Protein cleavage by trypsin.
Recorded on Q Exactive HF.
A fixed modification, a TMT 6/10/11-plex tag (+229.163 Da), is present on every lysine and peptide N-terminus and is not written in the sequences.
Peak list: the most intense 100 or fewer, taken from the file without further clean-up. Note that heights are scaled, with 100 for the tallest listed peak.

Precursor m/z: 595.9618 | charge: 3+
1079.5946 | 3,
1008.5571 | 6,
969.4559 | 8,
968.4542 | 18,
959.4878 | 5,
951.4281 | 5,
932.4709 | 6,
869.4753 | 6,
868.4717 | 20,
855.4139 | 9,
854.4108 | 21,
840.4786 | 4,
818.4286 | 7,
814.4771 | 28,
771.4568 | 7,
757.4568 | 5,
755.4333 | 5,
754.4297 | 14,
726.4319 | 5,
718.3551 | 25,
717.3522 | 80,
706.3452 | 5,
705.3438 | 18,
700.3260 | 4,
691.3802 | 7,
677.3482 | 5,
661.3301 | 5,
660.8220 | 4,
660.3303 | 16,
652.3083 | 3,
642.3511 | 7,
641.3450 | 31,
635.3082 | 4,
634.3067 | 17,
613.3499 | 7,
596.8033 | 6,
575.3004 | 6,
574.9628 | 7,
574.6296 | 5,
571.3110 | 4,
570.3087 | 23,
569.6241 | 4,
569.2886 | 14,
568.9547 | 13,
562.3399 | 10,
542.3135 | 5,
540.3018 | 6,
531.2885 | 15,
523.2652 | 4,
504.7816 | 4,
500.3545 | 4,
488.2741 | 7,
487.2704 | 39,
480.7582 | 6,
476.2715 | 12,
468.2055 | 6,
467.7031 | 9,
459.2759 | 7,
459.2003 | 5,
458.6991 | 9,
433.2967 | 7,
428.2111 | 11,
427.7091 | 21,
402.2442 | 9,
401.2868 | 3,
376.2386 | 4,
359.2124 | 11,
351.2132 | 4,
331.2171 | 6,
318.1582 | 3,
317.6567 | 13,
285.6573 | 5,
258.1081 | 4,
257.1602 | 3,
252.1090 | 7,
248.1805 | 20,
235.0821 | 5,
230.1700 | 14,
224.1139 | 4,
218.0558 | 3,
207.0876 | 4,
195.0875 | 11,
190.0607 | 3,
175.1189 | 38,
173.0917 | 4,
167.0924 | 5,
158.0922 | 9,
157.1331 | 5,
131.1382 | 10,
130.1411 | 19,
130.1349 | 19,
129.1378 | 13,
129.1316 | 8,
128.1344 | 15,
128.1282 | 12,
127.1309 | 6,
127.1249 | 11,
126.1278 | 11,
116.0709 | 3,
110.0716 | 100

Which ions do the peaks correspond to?
175.1189 = y1 +R, 402.2442 = y3 +QV, 531.2885 = y4 +E, 660.3303 = y5 +E, 717.3522 = y6 +G, 854.4108 = y7 +H, 427.7091 = y7++, 968.4542 = y8 +N, 359.2124 = b1 +E, 487.2704 = b2 +Q, 634.3067 = b3 +M(+15.99), 705.3438 = b4 +A, 818.4286 = b5 +L, 932.4709 = b6 +N, 158.0922 = y1-NH3, 257.1602 = y2-NH3, 700.3260 = y6-NH3, 951.4281 = y8-NH3, 570.3087 = b3-CH4SO, 641.3450 = b4-CH4SO, 754.4297 = b5-CH4SO, 868.4717 = b6-CH4SO, 331.2171 = a1, 459.2759 = a2, 677.3482 = a4, 574.6296 = p-CH4SO+++, 167.0924 = internal-HG-CO, 195.0875 = internal-HG, 224.1139 = internal-NH-CO, 252.1090 = internal-NH, 258.1081 = internal-EQ, 110.0716 = immonium H, 230.1700 = whole tag, 126.1278 = reporter ion, 127.1249 = reporter ion, 127.1309 = reporter ion, 128.1282 = reporter ion, 128.1344 = reporter ion, 129.1316 = reporter ion, 129.1378 = reporter ion, 130.1349 = reporter ion, 130.1411 = reporter ion, 131.1382 = reporter ion, 428.2111 = y7++ 13C, 488.2741 = b2 13C, 571.3110 = b3-CH4SO 13C, 574.9628 = p-CH4SO+++ 13C, 575.3004 = p-CH4SO+++ 13C2, 635.3082 = b3 13C, 642.3511 = b4-CH4SO 13C, 661.3301 = y5 13C, 706.3452 = b4 13C, 718.3551 = y6 13C, 755.4333 = b5-CH4SO 13C, 855.4139 = y7 13C, 869.4753 = b6-CH4SO 13C, 969.4559 = y8 13C

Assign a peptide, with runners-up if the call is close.
EQM(+15.99)ALNHGEEQVR 99%

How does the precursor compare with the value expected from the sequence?
m/z calculated: 595.9632. Resulting error: -2.4 ppm.

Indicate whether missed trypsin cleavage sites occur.
It has none.